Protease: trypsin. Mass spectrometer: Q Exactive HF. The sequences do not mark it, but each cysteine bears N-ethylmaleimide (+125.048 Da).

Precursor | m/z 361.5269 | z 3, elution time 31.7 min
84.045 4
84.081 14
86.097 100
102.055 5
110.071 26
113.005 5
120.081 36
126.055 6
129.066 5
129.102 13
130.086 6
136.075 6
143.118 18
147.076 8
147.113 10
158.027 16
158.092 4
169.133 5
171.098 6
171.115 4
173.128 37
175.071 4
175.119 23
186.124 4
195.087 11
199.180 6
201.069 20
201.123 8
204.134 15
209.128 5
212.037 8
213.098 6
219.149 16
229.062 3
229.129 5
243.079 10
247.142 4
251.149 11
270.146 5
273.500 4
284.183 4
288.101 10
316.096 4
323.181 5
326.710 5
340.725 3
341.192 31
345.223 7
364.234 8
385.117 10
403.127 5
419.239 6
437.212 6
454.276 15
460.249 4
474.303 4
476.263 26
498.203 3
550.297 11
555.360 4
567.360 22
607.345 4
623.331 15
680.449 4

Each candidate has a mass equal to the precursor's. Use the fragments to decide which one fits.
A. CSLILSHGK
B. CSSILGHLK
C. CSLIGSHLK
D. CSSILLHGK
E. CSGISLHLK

CSSILLHGK, candidate D.

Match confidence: 99%
Labelled peaks: K-NH3 immonium at 84.08 | L/I immonium at 86.10 | H immonium at 110.07 | y1-H2O at 129.10 | y1-NH3 at 130.09 | int SS-CO at 147.08 | y1 at 147.11 | y3++ at 171.10 | int SI-CO at 173.13 | int SS at 175.07 | y2-H2O at 186.12 | int HG at 195.09 | a1 at 201.07 | int SI at 201.12 | y2 at 204.13 | int LH at 251.15 | y5++ at 284.18 | a2 at 288.10 | b2 at 316.10 | y3-H2O at 323.18 | y6++ at 340.73 | y3 at 341.19 | int LLH at 364.23 | b3-H2O at 385.12 | b3 at 403.13 | y4 at 454.28 | b4-H2O at 498.20 | y5 at 567.36 | y6 at 680.45